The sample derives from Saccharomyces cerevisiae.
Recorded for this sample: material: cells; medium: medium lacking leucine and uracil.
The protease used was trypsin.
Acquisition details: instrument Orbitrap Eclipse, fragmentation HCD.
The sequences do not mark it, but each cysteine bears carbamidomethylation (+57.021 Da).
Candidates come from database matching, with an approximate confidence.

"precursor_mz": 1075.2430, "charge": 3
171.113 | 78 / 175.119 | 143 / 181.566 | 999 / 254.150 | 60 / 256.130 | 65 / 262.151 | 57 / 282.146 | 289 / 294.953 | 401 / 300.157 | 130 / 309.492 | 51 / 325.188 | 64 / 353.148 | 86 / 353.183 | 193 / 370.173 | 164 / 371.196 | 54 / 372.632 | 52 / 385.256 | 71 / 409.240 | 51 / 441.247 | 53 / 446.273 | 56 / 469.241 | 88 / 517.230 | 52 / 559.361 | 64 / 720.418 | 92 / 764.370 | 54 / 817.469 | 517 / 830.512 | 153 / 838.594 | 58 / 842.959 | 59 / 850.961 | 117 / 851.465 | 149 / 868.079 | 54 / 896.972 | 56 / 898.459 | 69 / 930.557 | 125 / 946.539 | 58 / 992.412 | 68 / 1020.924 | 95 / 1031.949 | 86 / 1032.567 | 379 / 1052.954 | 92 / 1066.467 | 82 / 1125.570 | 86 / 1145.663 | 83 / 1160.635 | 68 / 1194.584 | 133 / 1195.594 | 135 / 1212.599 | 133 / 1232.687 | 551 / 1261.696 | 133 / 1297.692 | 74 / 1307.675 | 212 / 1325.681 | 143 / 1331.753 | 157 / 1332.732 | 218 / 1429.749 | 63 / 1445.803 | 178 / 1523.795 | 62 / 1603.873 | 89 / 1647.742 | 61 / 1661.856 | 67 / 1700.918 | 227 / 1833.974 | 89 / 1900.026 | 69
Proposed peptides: {"NFK[Acetyl]QLHSVESLPTPGTNVSISDTGLLALSR": "firm"}
Elemental formula: C141H231N39O47
Calculated mass: 3222.6885 Da
Intensity explained: 47%
Cleavages seen: 16 of 29
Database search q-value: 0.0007
Source protein: U3 small nucleolar RNA-associated protein 7 (UTP7, P40055)
Location: 305-334
Organism: Saccharomyces cerevisiae
Precursor neutral mass: 3222.707 Da
Residues the ladder does not order: N1-Q4, L5-E9, P12-T13, G15-T16, S21-D22, T23-L25, A27-L28
Ion assignments: 175.119 [y1] | 262.151 [y2] | 446.273 [y4] | 559.361 [y5] | 830.512 [y8] | 1032.567 [y10] | 1145.663 [y11] | 1232.687 [y12] | 1331.753 [y13] | 1445.803 [y14] | 1603.873 [y16] | 1700.918 [y17] | 850.961 [y17++] | 1332.732 [y26++] | 1125.570 [b9] | 1212.599 [b10] | 1325.681 [b11] | 1523.795 [b13] | 1194.584 [b10-H2O] | 1195.594 [b10-NH3] | 1307.675 [b11-H2O] | 1297.692 [a11] | 256.130 [int TPG] | 353.183 [int PTPG] | 370.173 [int PGTN] | 469.241 [int PGTNV] | 851.465 [y17++ iso1]